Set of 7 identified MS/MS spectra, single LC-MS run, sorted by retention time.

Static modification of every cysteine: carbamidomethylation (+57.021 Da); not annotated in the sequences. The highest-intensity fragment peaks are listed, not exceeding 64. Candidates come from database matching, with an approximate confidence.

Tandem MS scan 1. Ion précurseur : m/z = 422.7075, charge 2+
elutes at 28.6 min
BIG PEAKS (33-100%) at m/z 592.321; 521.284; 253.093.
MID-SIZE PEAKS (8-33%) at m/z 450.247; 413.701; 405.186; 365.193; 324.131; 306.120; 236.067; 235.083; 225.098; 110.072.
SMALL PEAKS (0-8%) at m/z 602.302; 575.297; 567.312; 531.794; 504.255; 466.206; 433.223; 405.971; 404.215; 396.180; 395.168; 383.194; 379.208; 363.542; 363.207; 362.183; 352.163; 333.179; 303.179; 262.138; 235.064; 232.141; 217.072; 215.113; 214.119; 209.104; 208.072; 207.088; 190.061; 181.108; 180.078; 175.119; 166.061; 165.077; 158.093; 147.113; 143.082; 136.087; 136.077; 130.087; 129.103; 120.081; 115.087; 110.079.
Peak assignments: 175.119 = y1, 232.141 = y2, 379.208 = y3, 450.247 = y4, 521.284 = y5, 592.321 = y6, 365.193 = y7^2, 253.093 = b2, 324.131 = b3, 395.168 = b4, 466.206 = b5, 158.093 = y1-NH3, 215.113 = y2-NH3, 362.183 = y3-NH3, 433.223 = y4-NH3, 504.255 = y5-NH3, 575.297 = y6-NH3, 235.083 = b2-H2O, 306.120 = b3-H2O, 225.098 = a2, 413.701 = precursor-H2O^2, 115.087 = AA-CO internal, 143.082 = AA internal, 181.108 = HA-CO internal, 209.104 = HA internal, 214.119 = AAA internal, 110.072 = immonium H, 120.081 = immonium F
Best hit: DHAAAFGR
Reliability: 0.99

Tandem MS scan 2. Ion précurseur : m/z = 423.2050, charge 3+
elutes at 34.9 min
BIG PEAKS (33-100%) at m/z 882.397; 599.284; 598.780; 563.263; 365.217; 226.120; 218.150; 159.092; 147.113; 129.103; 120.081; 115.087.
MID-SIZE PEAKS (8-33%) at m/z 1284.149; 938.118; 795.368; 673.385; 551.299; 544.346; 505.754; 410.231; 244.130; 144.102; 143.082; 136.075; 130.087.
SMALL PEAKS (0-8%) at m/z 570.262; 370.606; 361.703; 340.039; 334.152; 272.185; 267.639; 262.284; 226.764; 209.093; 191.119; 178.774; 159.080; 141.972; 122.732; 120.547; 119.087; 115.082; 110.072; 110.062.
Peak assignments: 147.113 = y1, 218.150 = y2, 365.217 = y3, 551.299 = y4, 795.368 = y6, 882.397 = y7, 505.754 = y8^2, 563.263 = y9^2, 598.780 = y10^2, 143.082 = b2, 129.103 = y1-H2O, 130.087 = y1-NH3, 267.639 = y4-NH3^2, 115.087 = a2, 244.130 = DK internal, 334.152 = WF internal, 120.081 = immonium F, 159.092 = immonium W, 599.284 = y10^2+i
Best hit: AADKSDEWFAK
Reliability: 0.99

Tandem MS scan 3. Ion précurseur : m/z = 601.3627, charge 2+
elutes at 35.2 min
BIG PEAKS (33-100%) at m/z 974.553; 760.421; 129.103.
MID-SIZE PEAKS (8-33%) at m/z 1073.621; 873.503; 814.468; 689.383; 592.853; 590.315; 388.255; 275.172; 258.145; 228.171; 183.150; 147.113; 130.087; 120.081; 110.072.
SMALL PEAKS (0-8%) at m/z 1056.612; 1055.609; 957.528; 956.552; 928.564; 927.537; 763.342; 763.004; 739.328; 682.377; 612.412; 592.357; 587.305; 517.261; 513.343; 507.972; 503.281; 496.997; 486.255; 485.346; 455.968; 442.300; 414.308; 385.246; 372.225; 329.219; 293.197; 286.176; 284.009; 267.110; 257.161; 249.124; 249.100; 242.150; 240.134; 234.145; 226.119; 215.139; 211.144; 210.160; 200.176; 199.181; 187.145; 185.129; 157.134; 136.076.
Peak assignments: 147.113 = y1, 275.172 = y2, 388.255 = y3, 503.281 = y4, 590.315 = y5, 689.383 = y6, 760.421 = y7, 873.503 = y8, 974.553 = y9, 1073.621 = y10, 228.171 = b2, 329.219 = b3, 442.300 = b4, 513.343 = b5, 612.412 = b6, 814.468 = b8, 1055.609 = b10, 129.103 = y1-H2O, 130.087 = y1-NH3, 257.161 = y2-H2O, 258.145 = y2-NH3, 486.255 = y4-NH3, 957.528 = y9-NH3, 210.160 = b2-H2O, 211.144 = b2-NH3, 200.176 = a2, 414.308 = a4, 485.346 = a5, 592.357 = precursor-H2O^2, 592.853 = precursor-NH3^2, 157.134 = LA-CO internal, 185.129 = LA internal, 187.145 = TL-CO internal, 215.139 = TL internal, 242.150 = LQ internal, 286.176 = TLA internal, 385.246 = VTLA internal, 1056.612 = b10+i
Best hit: KVTLAVSDLQK
Reliability: 0.99

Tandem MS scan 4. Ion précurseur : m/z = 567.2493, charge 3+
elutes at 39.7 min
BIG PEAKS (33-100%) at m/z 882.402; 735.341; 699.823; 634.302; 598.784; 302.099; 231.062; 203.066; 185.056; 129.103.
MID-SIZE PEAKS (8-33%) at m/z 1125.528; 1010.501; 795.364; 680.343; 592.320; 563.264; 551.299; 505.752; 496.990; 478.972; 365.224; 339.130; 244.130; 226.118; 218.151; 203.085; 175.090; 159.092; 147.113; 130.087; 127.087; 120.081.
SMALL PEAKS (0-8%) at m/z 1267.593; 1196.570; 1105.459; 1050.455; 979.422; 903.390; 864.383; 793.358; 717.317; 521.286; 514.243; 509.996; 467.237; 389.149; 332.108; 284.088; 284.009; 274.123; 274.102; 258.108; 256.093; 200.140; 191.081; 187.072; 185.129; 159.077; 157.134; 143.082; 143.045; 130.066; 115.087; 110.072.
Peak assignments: 147.113 = y1, 218.151 = y2, 551.299 = y4, 680.343 = y5, 795.364 = y6, 882.402 = y7, 1010.501 = y8, 505.752 = y8^2, 1125.528 = y9, 563.264 = y9^2, 1196.570 = y10, 598.784 = y10^2, 1267.593 = y11, 634.302 = y11^2, 699.823 = y12^2, 735.341 = y13^2, 231.062 = b2, 302.099 = b3, 129.103 = y1-H2O, 130.087 = y1-NH3, 200.140 = y2-H2O, 864.383 = y7-H2O, 284.088 = b3-H2O, 203.066 = a2, 274.102 = a3, 115.087 = AA-CO internal, 143.082 = AA internal, 159.077 = DA-CO internal, 175.090 = AM-CO internal, 187.072 = DA internal, 203.085 = AM internal, 244.130 = DK internal, 258.108 = AAD internal, 274.123 = AMA internal, 332.108 = SDE internal, 389.149 = DAMA internal, 120.081 = immonium F, 159.092 = immonium W
Best hit: DDAMAADKSDEWFAK
Reliability: 0.99

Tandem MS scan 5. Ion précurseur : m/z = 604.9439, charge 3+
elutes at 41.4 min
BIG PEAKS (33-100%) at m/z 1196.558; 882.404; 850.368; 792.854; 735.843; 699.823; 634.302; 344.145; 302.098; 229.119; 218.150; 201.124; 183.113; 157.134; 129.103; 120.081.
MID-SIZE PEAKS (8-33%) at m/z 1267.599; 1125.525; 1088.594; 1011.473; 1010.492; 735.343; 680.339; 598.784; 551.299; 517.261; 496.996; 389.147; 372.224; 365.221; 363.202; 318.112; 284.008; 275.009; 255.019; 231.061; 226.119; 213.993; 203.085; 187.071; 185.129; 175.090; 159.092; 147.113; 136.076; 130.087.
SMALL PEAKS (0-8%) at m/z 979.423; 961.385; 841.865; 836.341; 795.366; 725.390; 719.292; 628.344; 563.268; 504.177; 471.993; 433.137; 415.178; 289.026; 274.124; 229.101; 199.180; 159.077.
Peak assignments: 147.113 = y1, 218.150 = y2, 365.221 = y3, 183.113 = y3^2, 551.299 = y4, 680.339 = y5, 795.366 = y6, 882.404 = y7, 1010.492 = y8, 1125.525 = y9, 563.268 = y9^2, 1196.558 = y10, 598.784 = y10^2, 1267.599 = y11, 634.302 = y11^2, 699.823 = y12^2, 735.343 = y13^2, 792.854 = y14^2, 850.368 = y15^2, 229.119 = b2, 344.145 = b3, 415.178 = b4, 129.103 = y1-H2O, 130.087 = y1-NH3, 201.124 = a2, 159.077 = DA-CO internal, 175.090 = AM-CO internal, 187.071 = DA internal, 203.085 = AM internal, 231.061 = DD internal, 274.124 = AMA internal, 302.098 = DDA internal, 318.112 = DAM internal, 389.147 = DAMA internal, 433.137 = DDAM internal, 120.081 = immonium F, 159.092 = immonium W, 735.843 = y13^2+i
Best hit: LDDAMAADKSDEWFAK
Reliability: 0.99

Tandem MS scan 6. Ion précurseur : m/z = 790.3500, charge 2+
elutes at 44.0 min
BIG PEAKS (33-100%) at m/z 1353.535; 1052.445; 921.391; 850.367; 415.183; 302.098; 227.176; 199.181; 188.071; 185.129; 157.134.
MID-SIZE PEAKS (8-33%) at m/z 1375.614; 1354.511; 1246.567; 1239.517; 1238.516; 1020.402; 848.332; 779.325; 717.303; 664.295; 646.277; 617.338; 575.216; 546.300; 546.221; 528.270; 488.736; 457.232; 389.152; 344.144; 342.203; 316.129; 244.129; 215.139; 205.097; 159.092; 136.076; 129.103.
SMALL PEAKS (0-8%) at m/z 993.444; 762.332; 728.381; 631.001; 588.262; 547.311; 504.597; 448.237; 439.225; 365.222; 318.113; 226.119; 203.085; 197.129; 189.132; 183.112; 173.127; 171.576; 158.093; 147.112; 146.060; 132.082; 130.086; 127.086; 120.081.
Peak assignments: 205.097 = y1, 664.295 = y5, 779.325 = y6, 850.367 = y7, 921.391 = y8, 1052.445 = y9, 1238.516 = y11, 1353.535 = y12, 227.176 = b2, 342.203 = b3, 457.232 = b4, 528.270 = b5, 1246.567 = b12, 1375.614 = b13, 316.129 = y2-H2O, 646.277 = y5-H2O, 439.225 = b4-H2O, 199.181 = a2, 203.085 = AM internal, 244.129 = DK internal, 302.098 = DDA internal, 318.113 = DAM internal, 344.144 = LDD internal, 389.152 = DAMA internal, 415.183 = LDDA internal, 159.092 = immonium W, 1239.517 = y11+i
Best hit: LLDDAMAADKSDEW
Reliability: 0.99

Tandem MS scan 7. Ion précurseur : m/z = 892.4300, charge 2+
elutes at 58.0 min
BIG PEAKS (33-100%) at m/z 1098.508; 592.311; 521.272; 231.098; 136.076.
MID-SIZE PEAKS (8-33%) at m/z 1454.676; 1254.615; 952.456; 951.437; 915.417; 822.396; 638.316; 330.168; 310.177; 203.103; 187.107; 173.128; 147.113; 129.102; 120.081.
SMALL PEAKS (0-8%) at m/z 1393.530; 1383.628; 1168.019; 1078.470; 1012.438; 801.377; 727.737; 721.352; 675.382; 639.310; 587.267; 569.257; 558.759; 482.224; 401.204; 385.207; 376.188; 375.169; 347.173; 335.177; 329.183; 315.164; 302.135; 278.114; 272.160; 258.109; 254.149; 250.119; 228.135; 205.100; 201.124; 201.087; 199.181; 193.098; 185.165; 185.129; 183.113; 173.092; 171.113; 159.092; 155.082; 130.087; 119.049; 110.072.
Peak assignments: 147.113 = y1, 310.177 = y2, 521.272 = y5, 592.311 = y6, 721.352 = y7, 822.396 = y8, 951.437 = y9, 1098.508 = y10, 1254.615 = y12, 1383.628 = y13, 1454.676 = y14, 231.098 = b2, 330.168 = b3, 401.204 = b4, 587.267 = b6, 129.102 = y1-H2O, 130.087 = y1-NH3, 569.257 = b6-H2O, 203.103 = a2, 155.082 = PG internal, 171.113 = VA internal, 173.092 = AE-CO internal, 201.087 = AE internal, 258.109 = AEG internal, 278.114 = GGY internal, 302.135 = TEA internal, 375.169 = PGGY internal, 376.188 = VFE internal, 120.081 = immonium F, 136.076 = immonium Y
Best hit: TEVAEGVFETEAPGGYK
Reliability: 0.99

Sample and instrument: Organism of origin: Homo sapiens. Dissociation method: HCD.